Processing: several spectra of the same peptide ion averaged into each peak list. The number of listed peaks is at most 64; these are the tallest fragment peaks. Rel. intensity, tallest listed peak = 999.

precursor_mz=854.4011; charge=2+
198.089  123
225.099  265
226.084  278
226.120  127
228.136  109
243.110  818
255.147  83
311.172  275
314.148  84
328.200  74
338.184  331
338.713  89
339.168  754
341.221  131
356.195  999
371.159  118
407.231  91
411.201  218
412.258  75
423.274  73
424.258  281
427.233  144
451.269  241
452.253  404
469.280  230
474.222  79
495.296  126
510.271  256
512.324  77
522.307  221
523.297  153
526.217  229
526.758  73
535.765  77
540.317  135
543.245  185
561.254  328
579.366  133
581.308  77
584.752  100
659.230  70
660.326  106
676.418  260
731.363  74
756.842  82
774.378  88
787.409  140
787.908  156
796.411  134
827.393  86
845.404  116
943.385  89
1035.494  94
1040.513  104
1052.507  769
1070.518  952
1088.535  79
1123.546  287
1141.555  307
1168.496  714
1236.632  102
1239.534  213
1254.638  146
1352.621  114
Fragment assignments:
mz,ion
659.230,y5
943.385,y8 +NAV
1168.496,y10 +PQ
584.752,y10++
1239.534,y11 +A
1352.621,y12 +L
243.110,b2 +QN
356.195,b3 +L
469.280,b4 +L
540.317,b5 +A
474.222,y4-H3PO4
561.254,y5-H3PO4
660.326,y6-H3PO4
731.363,y7-H3PO4
1070.518,y10-H3PO4
535.765,y10-H3PO4++
1141.555,y11-H3PO4
1254.638,y12-H3PO4
225.099,b2-H2O
226.084,b2-NH3
338.184,b3-H2O
339.168,b3-NH3
451.269,b4-H2O
452.253,b4-NH3
522.307,b5-H2O
328.200,a3
512.324,a5
845.404,precursor-H2O++
226.120,internal PQ
228.136,internal NL
314.148,internal QNA
341.221,internal NLL
411.201,internal APQN
412.258,internal NLLA
510.271,internal PQNAV
ID: QNLLAPQNAVSS(+79.97)EEK [leaning, 75%]; or QNLLAPQNAVS(+79.97)SEEK [doubtful, 25%]
Protein match: Osteopontin (Spp1, P10923)
Location: 51-65

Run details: The biological material was derived from Mus musculus. For these spectra the fragmentation method was HCD.